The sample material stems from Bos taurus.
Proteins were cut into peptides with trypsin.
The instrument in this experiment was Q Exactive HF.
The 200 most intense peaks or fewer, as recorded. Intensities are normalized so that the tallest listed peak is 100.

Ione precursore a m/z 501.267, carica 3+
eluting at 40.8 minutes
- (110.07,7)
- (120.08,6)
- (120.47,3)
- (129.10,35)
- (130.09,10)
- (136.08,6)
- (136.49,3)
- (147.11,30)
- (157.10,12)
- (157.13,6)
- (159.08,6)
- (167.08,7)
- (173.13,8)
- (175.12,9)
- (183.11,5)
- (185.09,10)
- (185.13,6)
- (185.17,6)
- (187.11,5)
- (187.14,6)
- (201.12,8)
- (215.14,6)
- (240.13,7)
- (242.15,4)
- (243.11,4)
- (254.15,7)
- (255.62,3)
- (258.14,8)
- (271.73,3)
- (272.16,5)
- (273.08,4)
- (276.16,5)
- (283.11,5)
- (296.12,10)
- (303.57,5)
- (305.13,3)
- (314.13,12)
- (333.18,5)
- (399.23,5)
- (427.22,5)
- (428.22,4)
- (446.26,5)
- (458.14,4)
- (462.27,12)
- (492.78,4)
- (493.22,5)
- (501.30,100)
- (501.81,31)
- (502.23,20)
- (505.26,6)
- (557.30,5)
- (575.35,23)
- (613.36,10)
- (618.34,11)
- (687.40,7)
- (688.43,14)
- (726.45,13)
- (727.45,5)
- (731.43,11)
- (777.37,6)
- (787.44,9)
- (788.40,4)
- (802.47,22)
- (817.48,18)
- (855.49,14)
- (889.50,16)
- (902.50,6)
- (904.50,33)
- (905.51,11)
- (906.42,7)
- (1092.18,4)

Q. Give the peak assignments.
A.
147.11: y1 +K
276.16: y2 +E
333.18: y3 +G
446.26: y4 +L
687.40: y6 +LQ
902.50: y8 +SQ
159.08: b2 +AS
258.14: b3 +V
129.10: y1-H2O
130.09: y1-NH3
557.30: y5-NH3
399.23: y7-H2O²⁺
240.13: b3-H2O

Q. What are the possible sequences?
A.
1) ASVSPASSQLQLGEK (confidence 99%)
Likely co-fragmented peptide: LSALLQETK, 2+, precursor 501.80. Ions: b2 201.12, b3 272.16, y4 505.26, y5 618.34, y6 731.43, y7 802.47, y8 889.50